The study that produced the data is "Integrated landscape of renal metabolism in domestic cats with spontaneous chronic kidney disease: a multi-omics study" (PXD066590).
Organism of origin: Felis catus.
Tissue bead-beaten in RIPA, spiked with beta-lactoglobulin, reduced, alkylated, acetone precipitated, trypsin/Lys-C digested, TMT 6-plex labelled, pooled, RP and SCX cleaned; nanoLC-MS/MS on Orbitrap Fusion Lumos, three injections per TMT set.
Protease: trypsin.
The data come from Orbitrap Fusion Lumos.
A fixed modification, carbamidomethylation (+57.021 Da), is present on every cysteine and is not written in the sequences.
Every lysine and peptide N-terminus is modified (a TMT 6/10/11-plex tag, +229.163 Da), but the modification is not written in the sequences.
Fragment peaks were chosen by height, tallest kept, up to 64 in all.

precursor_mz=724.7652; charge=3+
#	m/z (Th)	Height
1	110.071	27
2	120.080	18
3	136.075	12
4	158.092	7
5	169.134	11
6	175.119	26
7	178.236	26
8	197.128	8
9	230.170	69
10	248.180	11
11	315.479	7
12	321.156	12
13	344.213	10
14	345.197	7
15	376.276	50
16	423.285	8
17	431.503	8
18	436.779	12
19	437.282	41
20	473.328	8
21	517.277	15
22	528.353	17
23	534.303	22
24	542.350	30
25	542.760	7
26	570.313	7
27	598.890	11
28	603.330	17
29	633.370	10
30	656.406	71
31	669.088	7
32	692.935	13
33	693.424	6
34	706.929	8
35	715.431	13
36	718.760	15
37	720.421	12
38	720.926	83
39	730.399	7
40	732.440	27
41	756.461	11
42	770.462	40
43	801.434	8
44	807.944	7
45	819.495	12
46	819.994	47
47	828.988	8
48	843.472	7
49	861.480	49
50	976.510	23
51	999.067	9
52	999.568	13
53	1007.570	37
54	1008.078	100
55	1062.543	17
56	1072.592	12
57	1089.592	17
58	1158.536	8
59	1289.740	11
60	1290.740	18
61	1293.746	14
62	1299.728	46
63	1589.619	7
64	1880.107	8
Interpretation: NATKPLLDEVVPVYR
Chance of being right: 0.99
Lower-ranked matches: none close
PTMs: only the fixed ones
Chemical formula: C94[13C]8H168N22[15N]2O27
Monoisotopic mass: 2171.2720 Da
Precursor error: +0.8 ppm
Source protein: Acyl-CoA binding domain containing 3 (ACBD3, A0ABI7WT68)
Protein positions: 470-484
Neutral mass: 2171.274 Da
Order not fixed by the main ion series: A2-K4, P5-L6, P12-Y14
Peak identities:
- 136.075: Imm-Y
- 158.092: y1-NH3
- 169.134: internal-VP-CO
- 175.119: y1
- 197.128: internal-VP
- 230.170: intact tag
- 321.156: y2-NH3
- 344.213: b1
- 437.282: b4++
- 517.277: y4-NH3
- 534.303: y4
- 542.350: b6++
- 598.890: b7++
- 633.370: y5
- 656.406: b8++
- 718.760: parent-H2O+++
- 720.926: b9++
- 732.440: y6
- 770.462: b10++
- 819.994: b11++
- 843.472: y7-H2O
- 861.480: y7
- 976.510: y8
- 1089.592: y9
- 1299.728: y11